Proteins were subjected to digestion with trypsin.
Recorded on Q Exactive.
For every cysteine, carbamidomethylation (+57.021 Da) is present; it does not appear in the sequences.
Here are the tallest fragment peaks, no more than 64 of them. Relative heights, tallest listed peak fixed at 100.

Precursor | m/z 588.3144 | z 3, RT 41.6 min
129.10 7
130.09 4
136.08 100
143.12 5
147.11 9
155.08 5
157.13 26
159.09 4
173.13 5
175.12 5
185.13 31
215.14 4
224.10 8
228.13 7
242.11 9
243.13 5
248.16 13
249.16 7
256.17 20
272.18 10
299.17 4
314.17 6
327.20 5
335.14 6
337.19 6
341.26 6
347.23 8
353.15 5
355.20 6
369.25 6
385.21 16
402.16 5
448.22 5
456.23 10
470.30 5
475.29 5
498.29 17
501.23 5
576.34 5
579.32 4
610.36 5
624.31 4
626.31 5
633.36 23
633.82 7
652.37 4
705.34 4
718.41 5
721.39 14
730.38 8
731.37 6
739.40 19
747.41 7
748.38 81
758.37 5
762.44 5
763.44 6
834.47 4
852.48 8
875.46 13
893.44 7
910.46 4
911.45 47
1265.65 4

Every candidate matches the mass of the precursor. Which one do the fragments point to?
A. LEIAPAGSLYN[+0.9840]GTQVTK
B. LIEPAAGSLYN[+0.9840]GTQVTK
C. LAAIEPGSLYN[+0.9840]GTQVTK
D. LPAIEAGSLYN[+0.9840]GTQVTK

LAAIEPGSLYN[+0.9840]GTQVTK, candidate C.

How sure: almost certain
Peak assignments: Imm-Y at 136.08 | y7 at 748.38 | y8 at 911.45 | b2 at 185.13 | a2 at 157.13 | y6 at 633.36 | b3 at 256.17 | b8 at 739.40 | b5 at 498.29 | AAIE internal at 385.21 | b8-H2O at 721.39 | y2 at 248.16 | y8^2+ at 456.23 | y1 at 147.11 | PGS internal at 242.11 | y3 at 347.23 | b9 at 852.48 | y7-H2O at 730.38 | PGS-H2O internal at 224.10 | y8-H2O at 893.44 | QV internal at 228.13 | y1-H2O at 129.10 | AIE internal at 314.17 | b4 at 369.25 | PGSL internal at 355.20 | a4 at 341.26 | y5 at 576.34 | IE internal at 243.13 | a5 at 470.30 | PG internal at 155.08 | y4 at 475.29 | N[+0.9840]GTQ internal at 402.16 | y12 at 1265.65 | b9-H2O at 834.47 | IE-CO internal at 215.14 | y12-H2O^2+ at 624.31 | y1-NH3 at 130.09 | b7 at 652.37